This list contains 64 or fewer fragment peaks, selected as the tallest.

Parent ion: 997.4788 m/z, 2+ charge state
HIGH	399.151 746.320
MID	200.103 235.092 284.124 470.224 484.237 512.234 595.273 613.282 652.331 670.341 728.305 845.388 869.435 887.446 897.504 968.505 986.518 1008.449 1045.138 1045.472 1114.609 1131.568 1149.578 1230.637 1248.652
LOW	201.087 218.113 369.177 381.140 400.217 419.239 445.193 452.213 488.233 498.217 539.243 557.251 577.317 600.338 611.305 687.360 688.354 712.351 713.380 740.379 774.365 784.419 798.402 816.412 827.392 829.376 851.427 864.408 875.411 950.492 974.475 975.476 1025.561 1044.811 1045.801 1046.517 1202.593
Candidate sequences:
1) EGSITSIQAVYVPADDLTD 90%
Calculated monoisotopic mass: 1992.9528 Da; Mass error: -4.9 ppm; Protein: ATP synthase subunit beta (atpD, P26527); Position in protein: 308-326; Protein's organism: Synechocystis sp.; Specificity: one end was not made by the enzyme
Fragment matches:
  200.103 int(QA)
  235.092 y2
  284.124 int(PAD)
  369.177 b4-18
  399.151 int(PADD)
  400.217 int(SIQA)
  445.193 y4-18
  470.224 b5-18
  488.233 b5
  512.234 int(PADDL)
  557.251 b6-18
  613.282 int(PADDLT)
  670.341 b7-18
  688.354 b7
  728.305 y7-18
  746.320 y7
  798.402 b8-18
  816.412 b8
  845.388 y8
  869.435 b9-18
  887.446 b9
  968.505 b10-18
  986.518 b10
  1008.449 y9
  1131.568 b11-18
  1149.578 b11
  1230.637 b12-18
  1248.652 b12

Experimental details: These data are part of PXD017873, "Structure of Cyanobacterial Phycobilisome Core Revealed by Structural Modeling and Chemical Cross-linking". In terms of species, the sample is from Synechocystis sp. PCC 6803 substr. GT-S. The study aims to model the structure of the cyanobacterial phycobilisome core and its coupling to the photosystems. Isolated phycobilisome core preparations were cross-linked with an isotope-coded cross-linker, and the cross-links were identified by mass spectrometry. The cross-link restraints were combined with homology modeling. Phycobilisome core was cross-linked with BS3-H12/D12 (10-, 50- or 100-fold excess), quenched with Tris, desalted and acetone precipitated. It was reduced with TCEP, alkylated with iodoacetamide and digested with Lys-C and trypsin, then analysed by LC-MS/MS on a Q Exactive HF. Sample details: treatment: BS3 chemical cross-linking. The peptides come from proteins digested with trypsin. Spectra from Q Exactive HF.